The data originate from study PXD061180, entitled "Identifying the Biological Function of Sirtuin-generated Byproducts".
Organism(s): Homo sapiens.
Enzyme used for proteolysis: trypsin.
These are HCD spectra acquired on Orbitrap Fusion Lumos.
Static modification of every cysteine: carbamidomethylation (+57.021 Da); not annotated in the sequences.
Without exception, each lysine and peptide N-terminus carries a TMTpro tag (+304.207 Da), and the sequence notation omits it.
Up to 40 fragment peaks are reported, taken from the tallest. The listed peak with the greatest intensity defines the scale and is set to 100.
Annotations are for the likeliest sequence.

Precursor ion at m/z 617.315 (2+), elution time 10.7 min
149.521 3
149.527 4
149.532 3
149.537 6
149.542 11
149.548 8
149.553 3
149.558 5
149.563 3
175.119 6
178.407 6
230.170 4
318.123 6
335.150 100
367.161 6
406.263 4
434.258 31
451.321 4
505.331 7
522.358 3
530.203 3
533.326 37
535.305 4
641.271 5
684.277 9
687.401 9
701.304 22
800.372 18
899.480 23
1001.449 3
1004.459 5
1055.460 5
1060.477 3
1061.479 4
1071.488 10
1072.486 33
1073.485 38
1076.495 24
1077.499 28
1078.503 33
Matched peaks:
175.119,y1+ +R
335.150,y2+ +C
701.304,y6+
800.372,y7+ +V
434.258,b1+ +E
533.326,b2+ +V
687.401,b4+ +PG
899.480,b6+ +PD
318.123,y2-NH3+
530.203,y4-NH3+
684.277,y6-NH3+
406.263,a1+
505.331,a2+
367.161,int(PGPD)
Candidate peptides:
  EVPGPDCR | firm, 99%
Formula: C45[13C]7H85N13[15N]2O17S | Theoretical neutral mass: 1232.6144 Da | Backbone bonds with an ion: 5 of 7 | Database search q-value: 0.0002 | From protein: Fascin (FSCN1, Q16658) | Neutral mass: 1232.615 Da | Order taken from the database: P3-G4, P5-D6